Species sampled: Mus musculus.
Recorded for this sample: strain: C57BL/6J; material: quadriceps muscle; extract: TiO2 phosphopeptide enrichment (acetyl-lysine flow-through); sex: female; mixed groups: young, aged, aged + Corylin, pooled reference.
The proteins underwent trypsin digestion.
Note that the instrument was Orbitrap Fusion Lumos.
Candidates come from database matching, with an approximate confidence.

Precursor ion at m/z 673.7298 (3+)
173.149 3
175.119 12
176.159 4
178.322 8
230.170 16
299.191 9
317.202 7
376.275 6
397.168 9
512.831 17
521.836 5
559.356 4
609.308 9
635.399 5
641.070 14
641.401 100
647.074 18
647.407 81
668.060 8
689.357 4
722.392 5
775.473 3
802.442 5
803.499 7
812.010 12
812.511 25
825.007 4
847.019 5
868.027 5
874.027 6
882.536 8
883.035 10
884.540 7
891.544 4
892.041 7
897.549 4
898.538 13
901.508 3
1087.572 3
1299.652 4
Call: (+229.16)-S(+79.97)PALK(+229.16)SPLQSVVVR, probability 70%; alternatively (+229.16)-SPALK(+229.16)S(+79.97)PLQSVVVR, probability 20%
Localization is not certain.
Taxon: Mus musculus
Observed mass: 2018.168 Da
Labelled peaks (best match): 175.119: y1; 559.356: y5; 897.549: y8; 812.010: y13^2+; 397.168: b1; 803.499: y13-17^2+; 512.831: b6-98^2+; 641.070: precursor-98^3+; 668.060: precursor-17^3+; 230.170: whole tag